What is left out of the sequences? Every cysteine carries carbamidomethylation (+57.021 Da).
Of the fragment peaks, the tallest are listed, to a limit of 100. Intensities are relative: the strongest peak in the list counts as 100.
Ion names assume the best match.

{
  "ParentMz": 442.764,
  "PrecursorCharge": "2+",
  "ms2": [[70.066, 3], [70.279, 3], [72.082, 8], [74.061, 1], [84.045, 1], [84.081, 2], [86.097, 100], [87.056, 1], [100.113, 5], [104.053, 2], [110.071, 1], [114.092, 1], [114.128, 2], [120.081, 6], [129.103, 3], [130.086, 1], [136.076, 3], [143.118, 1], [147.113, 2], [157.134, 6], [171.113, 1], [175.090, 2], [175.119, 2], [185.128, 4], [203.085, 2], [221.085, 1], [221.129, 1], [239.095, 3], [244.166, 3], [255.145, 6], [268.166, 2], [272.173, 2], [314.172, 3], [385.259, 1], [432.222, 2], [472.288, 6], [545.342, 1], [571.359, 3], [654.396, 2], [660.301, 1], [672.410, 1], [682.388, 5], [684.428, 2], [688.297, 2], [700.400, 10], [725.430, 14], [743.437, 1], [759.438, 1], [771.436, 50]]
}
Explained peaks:
86.097,imm(L/I)
771.436,y6
70.066,imm(P)
175.119,y1
84.081,imm(K-NH3)
84.045,imm(E-H2O)
545.342,y4
Match: IPELKQ(+0.98)R
Estimated confidence: leaning, 70%
Not ruled out: something unlisted (doubtful, 30%)
Neutral mass: 883.513 Da

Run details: The sample was taken from Flavobacterium johnsoniae. Cleaved with trypsin. Data were collected on Q Exactive Plus. These are deconvoluted peaks, so an ion of higher charge, the precursor included, can appear at its 1+ m/z.